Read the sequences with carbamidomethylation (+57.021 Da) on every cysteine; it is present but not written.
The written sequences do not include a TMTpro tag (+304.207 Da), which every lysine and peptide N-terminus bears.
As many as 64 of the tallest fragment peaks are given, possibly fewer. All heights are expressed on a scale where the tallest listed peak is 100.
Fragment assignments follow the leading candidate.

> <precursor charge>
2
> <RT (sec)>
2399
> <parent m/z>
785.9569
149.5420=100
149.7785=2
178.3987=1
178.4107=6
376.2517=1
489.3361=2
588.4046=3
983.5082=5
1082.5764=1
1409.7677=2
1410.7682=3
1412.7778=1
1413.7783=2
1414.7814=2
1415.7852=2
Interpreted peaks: 983.5082 y(9); 588.4046 b(3); 489.3361 b(2); 376.2517 b(1); 1082.5764 y(10)
Top candidate: ALVPQGGPVLCR (90%)
Modified residues: only the fixed ones | Elemental formula: C63[13C]7H120N18[15N]2O18S | Calculated monoisotopic mass: 1569.8986 Da | Share of listed intensity explained: 9% | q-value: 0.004 | Taxon: Homo sapiens

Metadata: Organism: Homo sapiens. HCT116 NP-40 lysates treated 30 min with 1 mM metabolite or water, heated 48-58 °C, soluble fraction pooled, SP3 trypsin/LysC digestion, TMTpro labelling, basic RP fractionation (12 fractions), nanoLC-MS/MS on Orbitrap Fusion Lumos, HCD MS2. Experimental condition: strain: HCT116; material: cell lysate; extract: soluble fraction after 48-58 °C heat gradient; multiplexed treatments: water control, O-acetyl-ADP-ribose, ADP-ribose, nicotinamide, NAD, AMP (1 mM each). Peptides were produced with trypsin as the protease. Acquisition: HCD on Orbitrap Fusion Lumos.